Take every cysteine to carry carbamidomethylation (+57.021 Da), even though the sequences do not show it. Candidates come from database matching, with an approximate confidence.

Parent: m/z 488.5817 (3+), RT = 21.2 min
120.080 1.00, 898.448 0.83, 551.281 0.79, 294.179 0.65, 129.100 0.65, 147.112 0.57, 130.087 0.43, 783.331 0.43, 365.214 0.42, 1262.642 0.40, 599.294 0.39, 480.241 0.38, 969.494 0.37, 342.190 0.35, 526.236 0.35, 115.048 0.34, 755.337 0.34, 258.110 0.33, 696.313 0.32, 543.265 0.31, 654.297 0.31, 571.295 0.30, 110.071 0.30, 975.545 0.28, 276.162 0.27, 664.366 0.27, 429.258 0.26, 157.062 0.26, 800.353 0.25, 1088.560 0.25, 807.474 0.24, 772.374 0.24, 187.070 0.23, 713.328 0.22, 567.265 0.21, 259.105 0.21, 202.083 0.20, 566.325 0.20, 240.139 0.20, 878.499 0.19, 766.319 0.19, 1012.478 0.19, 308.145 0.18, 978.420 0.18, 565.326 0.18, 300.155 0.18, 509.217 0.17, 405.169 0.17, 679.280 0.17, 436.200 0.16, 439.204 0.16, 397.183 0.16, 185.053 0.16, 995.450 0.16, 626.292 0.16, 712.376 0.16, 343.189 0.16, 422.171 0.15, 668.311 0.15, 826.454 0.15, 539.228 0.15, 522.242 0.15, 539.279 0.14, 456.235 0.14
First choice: SNGQRQEIADAFK
Est. probability: 99%
Monoisotopic mass: 1462.7165 Da
Precursor error: +4.7 ppm
Share of listed intensity explained: 44%
Cleavages seen: 10 of 12
Source protein: Annexin (ANXA5, G1TED6)
Position in protein: 46-58
What each peak is: [(120.080, "imm(F)"), (551.281, "y5"), (294.179, "y2"), (129.100, "y1-H2O"), (147.112, "y1"), (130.087, "y1-NH3"), (783.331, "b7-NH3"), (365.214, "y3"), (1262.642, "y11"), (480.241, "y4"), (526.236, "b5-NH3"), (543.265, "b5"), (654.297, "b6-NH3"), (664.366, "y6"), (800.353, "b7"), (259.105, "b3"), (202.083, "b2"), (300.155, "internal-IAD"), (185.053, "b2-NH3"), (539.279, "y9^2+")]

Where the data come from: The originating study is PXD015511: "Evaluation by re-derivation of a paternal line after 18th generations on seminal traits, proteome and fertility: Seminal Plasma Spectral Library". The sample was sourced from Oryctolagus cuniculus. Recorded for this sample: strain: paternal line R; material: seminal plasma; extract: 1D SDS-PAGE gel slices, in-gel trypsin digest. Enzyme used for proteolysis: trypsin. The spectra were recorded on TripleTOF 5600.